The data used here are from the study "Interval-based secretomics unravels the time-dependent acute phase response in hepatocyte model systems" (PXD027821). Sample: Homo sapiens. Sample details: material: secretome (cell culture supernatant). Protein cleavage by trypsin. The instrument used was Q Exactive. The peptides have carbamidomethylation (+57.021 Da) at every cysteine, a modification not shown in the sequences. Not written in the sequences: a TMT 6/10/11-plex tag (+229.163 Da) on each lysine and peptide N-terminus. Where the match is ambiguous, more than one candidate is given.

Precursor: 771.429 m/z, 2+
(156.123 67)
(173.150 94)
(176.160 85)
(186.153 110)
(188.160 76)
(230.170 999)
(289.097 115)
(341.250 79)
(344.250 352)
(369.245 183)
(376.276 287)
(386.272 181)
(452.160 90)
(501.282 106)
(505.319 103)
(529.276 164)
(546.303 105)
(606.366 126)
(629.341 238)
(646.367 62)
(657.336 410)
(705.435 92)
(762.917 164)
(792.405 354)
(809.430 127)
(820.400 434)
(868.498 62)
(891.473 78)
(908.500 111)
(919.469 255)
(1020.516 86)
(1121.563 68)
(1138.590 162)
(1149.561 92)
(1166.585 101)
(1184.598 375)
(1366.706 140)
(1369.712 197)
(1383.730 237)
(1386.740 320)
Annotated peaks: 376.28 (y1); 505.32 (y2); 606.37 (y3); 705.44 (y4); 868.50 (y5); 386.27 (b1); 546.30 (b2); 1166.59 (b7); 529.28 (b2-NH3); 657.34 (b3-NH3); 820.40 (b4-NH3); 919.47 (b5-NH3); 1020.52 (b6-NH3); 1149.56 (b7-NH3); 646.37 (a3); 1138.59 (a7); 762.92 (parent-NH3^2); 452.16 (int CQY); 230.17 (whole tag)
Peptide matches:
1) RCQYVTEK, probability 0.99
PTMs: only the fixed ones | Formula: C61[13C]8H114N16[15N]2O19S | Bond coverage: 7 of 7 | Order not fixed by the main ion series: none